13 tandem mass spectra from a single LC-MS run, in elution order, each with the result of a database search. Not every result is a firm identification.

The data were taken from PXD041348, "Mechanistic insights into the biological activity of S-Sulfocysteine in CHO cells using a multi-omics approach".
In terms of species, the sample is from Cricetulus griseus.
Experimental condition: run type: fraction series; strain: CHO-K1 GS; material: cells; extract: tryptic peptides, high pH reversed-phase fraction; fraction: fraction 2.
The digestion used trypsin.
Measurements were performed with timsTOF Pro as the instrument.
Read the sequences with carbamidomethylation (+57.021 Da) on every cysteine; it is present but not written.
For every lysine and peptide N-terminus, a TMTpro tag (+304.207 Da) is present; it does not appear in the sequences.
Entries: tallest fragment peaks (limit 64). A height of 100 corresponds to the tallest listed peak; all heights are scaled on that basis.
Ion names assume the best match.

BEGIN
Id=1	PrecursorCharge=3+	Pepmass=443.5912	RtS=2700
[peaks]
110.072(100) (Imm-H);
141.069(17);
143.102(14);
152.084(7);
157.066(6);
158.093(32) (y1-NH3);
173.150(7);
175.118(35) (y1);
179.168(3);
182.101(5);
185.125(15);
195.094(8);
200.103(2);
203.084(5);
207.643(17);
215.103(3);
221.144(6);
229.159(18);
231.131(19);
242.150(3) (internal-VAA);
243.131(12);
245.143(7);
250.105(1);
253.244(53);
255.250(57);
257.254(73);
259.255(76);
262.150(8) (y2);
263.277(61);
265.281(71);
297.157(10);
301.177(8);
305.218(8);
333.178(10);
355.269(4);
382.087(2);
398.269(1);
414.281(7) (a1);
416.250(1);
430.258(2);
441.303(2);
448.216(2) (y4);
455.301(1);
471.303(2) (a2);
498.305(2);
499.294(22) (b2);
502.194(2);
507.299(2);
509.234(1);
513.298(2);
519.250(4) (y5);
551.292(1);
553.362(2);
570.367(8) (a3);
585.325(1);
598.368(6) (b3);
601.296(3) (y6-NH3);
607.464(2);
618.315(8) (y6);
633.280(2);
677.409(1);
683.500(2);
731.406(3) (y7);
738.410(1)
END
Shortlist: {"HGVIVAADSR": 0.99}
Mods: only the fixed ones | Calculated mass: 1327.7533 Da

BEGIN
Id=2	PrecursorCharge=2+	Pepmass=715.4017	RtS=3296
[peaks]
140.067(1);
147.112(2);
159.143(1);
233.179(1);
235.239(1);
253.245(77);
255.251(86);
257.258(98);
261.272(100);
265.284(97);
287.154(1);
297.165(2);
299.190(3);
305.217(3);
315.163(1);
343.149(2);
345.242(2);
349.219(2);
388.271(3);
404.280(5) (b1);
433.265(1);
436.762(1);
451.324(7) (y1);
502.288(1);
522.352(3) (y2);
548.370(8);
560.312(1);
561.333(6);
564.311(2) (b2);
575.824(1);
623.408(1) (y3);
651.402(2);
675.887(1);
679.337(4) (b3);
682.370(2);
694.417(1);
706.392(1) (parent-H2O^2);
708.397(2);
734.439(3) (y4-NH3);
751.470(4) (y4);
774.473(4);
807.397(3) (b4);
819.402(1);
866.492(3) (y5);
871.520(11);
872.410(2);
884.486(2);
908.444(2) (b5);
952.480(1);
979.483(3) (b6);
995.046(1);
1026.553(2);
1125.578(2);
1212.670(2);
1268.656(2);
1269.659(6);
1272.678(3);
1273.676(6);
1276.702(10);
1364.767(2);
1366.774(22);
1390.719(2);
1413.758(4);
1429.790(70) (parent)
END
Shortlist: {"VCDQTAK": 0.90}
Mods: only the fixed ones | Calculated mass: 1428.7892 Da

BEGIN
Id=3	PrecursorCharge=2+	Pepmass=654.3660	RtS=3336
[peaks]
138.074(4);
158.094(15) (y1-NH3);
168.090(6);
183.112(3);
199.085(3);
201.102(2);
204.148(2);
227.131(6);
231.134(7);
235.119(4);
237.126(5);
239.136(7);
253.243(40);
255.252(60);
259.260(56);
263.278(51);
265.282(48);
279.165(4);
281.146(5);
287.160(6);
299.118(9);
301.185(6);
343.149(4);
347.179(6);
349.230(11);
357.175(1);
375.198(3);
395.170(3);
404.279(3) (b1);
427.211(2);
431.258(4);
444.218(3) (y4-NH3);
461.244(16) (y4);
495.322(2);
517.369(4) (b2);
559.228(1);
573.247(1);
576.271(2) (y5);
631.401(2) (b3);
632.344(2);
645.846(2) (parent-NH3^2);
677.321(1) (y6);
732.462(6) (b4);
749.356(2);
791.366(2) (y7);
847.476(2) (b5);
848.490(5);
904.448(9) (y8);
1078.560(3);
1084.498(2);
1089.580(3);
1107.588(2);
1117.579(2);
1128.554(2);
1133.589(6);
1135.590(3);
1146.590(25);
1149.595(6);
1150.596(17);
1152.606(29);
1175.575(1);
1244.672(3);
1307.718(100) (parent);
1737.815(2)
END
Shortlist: {"VLNTDQGTR": 0.90}
Mods: only the fixed ones | Calculated mass: 1306.7166 Da

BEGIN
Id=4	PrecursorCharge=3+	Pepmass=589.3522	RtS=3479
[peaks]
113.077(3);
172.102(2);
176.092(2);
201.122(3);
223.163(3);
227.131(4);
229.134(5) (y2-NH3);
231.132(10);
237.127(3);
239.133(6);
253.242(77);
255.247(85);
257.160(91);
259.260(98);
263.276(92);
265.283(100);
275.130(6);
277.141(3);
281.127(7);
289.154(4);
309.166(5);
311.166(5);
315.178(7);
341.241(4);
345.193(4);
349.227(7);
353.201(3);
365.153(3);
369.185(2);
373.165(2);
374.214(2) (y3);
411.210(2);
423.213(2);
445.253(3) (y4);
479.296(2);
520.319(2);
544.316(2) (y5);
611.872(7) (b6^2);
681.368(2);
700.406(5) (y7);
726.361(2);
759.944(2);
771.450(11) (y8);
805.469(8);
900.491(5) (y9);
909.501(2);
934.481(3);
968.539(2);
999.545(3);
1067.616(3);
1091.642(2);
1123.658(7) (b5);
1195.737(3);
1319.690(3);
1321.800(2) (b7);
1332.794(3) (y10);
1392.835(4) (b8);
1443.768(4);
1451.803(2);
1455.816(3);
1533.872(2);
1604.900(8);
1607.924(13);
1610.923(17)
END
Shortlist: {"EKEAGVVAQAR": 0.90}
Mods: only the fixed ones | Calculated mass: 1765.0343 Da

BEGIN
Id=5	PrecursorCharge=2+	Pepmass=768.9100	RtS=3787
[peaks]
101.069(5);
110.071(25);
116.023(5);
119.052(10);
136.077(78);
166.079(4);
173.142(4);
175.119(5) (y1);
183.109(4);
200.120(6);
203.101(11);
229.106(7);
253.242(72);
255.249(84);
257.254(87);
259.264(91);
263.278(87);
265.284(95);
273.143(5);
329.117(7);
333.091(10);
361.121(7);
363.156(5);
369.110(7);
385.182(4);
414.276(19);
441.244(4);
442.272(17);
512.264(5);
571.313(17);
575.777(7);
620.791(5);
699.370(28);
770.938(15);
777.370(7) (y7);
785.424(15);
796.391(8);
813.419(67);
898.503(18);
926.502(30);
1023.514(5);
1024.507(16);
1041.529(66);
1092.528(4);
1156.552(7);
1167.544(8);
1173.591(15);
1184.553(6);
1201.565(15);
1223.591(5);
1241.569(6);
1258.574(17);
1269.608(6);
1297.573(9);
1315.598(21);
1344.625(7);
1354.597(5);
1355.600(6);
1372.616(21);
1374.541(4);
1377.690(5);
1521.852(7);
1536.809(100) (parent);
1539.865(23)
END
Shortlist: {"QIVDAQAACTR": 0.60}

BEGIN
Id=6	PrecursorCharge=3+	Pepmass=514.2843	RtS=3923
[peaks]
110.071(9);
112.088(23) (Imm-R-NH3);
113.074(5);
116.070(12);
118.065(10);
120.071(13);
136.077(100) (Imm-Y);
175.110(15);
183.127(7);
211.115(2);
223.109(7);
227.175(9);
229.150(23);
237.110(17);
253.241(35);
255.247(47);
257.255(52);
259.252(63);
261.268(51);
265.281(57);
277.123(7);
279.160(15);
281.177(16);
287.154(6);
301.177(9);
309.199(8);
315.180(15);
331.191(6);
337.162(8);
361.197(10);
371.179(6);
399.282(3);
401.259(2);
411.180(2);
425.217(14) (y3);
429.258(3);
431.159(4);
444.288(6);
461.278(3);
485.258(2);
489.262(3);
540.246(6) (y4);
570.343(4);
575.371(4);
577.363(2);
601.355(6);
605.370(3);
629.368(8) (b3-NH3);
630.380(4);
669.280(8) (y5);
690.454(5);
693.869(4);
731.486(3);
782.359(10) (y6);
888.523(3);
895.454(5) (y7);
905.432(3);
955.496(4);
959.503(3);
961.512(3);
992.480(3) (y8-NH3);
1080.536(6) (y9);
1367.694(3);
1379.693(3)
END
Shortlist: {"RANILEDSYR": 0.99}
Mods: only the fixed ones | Calculated mass: 1539.8330 Da

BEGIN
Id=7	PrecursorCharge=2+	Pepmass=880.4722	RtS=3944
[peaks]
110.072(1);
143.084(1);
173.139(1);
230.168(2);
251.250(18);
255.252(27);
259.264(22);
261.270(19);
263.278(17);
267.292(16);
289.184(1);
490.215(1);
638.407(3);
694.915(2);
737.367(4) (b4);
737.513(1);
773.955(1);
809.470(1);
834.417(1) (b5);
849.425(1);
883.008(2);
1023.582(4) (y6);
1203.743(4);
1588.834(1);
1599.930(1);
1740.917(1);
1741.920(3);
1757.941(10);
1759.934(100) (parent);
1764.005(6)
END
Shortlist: {"DSTEPPYSQK": 0.60}

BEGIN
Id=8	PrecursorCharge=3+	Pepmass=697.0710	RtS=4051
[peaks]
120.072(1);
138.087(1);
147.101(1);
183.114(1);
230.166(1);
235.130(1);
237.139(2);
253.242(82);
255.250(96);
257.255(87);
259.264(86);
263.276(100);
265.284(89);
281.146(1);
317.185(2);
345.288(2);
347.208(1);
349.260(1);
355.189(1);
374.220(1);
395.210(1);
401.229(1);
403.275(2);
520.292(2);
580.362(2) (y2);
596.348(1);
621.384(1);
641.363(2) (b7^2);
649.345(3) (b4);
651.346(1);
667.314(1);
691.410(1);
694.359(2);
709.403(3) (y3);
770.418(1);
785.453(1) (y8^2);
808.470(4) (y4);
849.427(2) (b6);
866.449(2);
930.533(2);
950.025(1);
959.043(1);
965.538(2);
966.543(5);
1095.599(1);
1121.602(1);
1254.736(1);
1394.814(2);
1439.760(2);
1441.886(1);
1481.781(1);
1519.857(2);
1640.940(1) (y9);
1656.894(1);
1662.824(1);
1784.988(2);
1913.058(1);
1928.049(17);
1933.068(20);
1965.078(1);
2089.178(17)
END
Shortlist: {"GSAEAEKVEEK": 0.90}
Mods: only the fixed ones | Calculated mass: 2088.1884 Da

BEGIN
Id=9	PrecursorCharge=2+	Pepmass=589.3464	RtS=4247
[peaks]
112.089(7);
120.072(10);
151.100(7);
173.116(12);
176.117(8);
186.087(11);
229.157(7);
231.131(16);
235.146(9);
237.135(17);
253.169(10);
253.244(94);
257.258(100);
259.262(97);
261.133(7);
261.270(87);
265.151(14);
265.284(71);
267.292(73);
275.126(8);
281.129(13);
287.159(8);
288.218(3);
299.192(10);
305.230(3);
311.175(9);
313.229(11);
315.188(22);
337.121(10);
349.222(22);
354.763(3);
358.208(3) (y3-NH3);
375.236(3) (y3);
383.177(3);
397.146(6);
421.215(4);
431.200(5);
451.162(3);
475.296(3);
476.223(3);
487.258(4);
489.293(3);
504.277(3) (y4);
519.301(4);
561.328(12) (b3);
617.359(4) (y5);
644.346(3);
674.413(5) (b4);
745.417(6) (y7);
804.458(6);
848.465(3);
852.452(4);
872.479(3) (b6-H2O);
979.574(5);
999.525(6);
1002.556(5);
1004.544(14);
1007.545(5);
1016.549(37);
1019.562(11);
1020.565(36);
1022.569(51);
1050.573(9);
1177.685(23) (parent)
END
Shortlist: {"QGALESLR": 0.90}
Mods: only the fixed ones | Calculated mass: 1176.6787 Da

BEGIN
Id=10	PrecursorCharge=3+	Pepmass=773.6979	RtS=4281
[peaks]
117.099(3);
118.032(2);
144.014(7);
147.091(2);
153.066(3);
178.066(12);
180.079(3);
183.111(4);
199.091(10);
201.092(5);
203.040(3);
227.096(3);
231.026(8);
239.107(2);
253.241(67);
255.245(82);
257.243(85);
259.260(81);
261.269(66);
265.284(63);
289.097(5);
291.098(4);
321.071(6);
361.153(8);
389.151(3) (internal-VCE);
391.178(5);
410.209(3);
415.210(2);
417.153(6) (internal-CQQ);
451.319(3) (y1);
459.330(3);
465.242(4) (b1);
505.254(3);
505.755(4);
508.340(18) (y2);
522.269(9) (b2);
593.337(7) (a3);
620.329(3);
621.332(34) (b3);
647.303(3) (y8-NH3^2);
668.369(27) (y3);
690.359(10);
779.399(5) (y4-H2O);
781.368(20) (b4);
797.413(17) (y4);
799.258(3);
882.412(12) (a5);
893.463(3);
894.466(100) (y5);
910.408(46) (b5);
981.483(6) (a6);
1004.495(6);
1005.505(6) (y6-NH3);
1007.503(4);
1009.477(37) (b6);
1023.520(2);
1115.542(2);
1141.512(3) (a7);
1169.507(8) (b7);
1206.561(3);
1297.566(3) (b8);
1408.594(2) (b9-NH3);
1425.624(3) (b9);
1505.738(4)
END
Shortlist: {"CGVCEVCQQPECGK": 0.99}
Mods: only the fixed ones | Calculated mass: 2318.0773 Da

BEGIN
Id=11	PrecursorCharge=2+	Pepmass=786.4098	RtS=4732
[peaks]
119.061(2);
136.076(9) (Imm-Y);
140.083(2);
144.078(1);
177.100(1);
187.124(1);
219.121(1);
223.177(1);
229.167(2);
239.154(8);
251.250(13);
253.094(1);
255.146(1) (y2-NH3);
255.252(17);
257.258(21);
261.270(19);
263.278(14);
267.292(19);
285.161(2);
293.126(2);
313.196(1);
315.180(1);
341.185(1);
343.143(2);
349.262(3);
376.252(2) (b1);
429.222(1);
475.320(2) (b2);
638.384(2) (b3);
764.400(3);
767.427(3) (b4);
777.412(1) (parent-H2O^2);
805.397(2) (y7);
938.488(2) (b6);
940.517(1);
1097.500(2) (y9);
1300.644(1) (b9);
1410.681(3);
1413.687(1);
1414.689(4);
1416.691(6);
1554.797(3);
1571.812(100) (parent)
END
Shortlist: {"AVYENGFNTPR": 0.90}
Mods: only the fixed ones | Calculated mass: 1570.8064 Da

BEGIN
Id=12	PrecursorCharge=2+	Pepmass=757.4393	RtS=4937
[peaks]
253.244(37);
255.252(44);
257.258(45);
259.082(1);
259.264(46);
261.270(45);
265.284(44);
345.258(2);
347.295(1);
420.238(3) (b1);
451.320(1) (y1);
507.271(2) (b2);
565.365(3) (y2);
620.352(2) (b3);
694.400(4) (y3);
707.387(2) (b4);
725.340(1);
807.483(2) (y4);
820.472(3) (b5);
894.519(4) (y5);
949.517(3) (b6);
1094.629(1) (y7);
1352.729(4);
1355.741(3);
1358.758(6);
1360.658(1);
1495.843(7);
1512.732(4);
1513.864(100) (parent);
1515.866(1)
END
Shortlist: {"DSISIENK": 0.90}
Mods: only the fixed ones | Calculated mass: 1512.8645 Da

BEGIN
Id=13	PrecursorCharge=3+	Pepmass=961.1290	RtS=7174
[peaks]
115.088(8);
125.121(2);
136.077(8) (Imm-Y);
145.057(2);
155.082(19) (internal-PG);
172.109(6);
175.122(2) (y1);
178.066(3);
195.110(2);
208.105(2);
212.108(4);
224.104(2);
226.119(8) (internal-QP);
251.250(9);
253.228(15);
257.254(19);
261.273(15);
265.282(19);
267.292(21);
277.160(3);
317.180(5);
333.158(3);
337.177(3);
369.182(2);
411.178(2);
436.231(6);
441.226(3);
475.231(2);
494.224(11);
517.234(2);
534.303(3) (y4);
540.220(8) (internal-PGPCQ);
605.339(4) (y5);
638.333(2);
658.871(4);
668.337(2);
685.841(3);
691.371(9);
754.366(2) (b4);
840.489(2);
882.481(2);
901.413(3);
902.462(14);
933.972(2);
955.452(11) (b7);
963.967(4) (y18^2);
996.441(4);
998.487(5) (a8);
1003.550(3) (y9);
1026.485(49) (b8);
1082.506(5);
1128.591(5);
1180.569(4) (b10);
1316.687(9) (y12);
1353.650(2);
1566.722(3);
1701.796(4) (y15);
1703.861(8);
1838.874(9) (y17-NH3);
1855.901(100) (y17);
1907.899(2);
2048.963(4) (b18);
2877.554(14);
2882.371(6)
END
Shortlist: {"TTCSSGGAPGPCQPSEGLLDAVYPR": 0.90}
Mods: only the fixed ones | Calculated mass: 2880.3707 Da